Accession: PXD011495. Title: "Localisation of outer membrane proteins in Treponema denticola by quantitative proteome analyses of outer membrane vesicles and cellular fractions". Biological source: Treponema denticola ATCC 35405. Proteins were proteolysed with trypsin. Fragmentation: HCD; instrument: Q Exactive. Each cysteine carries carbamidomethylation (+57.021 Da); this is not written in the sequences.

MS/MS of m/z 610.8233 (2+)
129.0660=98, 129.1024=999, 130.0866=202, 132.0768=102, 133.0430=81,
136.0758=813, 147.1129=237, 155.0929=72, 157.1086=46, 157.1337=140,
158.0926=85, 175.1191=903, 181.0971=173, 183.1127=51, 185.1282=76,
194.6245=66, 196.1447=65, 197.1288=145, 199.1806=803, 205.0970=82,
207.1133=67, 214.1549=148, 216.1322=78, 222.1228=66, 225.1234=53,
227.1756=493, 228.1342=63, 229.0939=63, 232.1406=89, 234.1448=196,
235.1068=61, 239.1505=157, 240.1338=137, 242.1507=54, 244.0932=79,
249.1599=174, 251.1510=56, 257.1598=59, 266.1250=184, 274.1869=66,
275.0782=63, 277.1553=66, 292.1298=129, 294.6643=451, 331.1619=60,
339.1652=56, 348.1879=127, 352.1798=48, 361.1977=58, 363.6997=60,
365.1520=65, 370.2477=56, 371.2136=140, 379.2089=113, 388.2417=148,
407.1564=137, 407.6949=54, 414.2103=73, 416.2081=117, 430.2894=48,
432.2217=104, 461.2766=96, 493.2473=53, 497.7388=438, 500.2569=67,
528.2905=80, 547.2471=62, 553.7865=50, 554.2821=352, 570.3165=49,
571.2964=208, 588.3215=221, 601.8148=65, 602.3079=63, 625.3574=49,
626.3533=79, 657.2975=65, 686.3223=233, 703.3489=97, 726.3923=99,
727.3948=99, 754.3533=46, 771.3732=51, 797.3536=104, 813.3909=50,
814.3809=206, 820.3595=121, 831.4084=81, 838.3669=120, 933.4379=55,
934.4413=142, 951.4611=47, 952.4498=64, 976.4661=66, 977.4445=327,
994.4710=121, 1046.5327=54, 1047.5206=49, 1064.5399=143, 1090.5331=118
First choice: ILYQDAEGRR
Conf.: almost certain
PTMs: none | Formula: C52H85N17O17 | Calculated monoisotopic mass: 1219.6309 Da | Precursor error: +0.9 ppm | Backbone bonds with an ion: 7 of 9 | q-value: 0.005 | Protein match: Urocanate hydratase (hutU, Q73JG9)
What each peak is:
136.0758,imm Y
157.1086,y1-H2O
158.0926,y1-NH3
175.1191,y1
199.1806,a2
227.1756,b2
244.0932,internal QD
249.1599,internal LY-CO
277.1553,internal LY
292.1298,internal YQ
294.6643,y5^2
352.1798,y6^2
371.2136,y3-NH3
388.2417,y3
407.1564,internal YQD
407.6949,y7-NH3^2
414.2103,internal AEGR
416.2081,y7^2
497.7388,y8^2
500.2569,y4-NH3
554.2821,y9^2
570.3165,y5-H2O
571.2964,y5-NH3
588.3215,y5
601.8148,p-H2O^2
602.3079,p-NH3^2
686.3223,y6-NH3
703.3489,y6
813.3909,y7-H2O
814.3809,y7-NH3
831.4084,y7
976.4661,y8-H2O
977.4445,y8-NH3
994.4710,y8
1046.5327,b9
1090.5331,y9-NH3